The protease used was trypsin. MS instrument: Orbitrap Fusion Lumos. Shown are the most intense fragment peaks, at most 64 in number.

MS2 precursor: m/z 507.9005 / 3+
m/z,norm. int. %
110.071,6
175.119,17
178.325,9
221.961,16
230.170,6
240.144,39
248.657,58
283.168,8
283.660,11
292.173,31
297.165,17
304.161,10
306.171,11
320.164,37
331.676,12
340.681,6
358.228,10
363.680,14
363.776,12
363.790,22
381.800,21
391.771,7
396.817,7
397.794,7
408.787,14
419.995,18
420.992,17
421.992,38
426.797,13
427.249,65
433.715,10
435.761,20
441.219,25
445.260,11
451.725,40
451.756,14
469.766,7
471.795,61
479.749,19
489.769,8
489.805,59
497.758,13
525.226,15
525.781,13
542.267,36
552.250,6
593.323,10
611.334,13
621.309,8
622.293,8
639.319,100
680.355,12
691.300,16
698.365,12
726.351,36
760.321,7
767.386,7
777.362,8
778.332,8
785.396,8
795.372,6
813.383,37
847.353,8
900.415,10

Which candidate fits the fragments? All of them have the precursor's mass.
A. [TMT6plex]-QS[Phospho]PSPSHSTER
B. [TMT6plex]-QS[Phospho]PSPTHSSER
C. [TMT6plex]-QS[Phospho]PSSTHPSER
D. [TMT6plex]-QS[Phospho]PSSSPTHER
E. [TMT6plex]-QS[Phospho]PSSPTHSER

(D)
Series b and y, matched ions: 6 for A, 6 for B, 8 for C, 12 for D and 8 for E.

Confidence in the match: almost certain, 99%
Interpreted peaks: 110.071 -> imm H, 175.119 -> y1+, 230.170 -> intact tag, 304.161 -> y2+, 320.164 -> y5++, 358.228 -> b1+, 363.680 -> y6++, 427.249 -> b2-H3PO4+, 441.219 -> y3+, 525.226 -> b2+, 542.267 -> y4+, 611.334 -> b4-H3PO4+, 621.309 -> y5-H2O+, 622.293 -> y5-NH3+, 639.319 -> y5+, 691.300 -> b4-H2O+, 698.365 -> b5-H3PO4+, 726.351 -> y6+, 778.332 -> b5-H2O+, 785.396 -> b6-H3PO4+, 795.372 -> y7-H2O+, 813.383 -> y7+, 900.415 -> y8+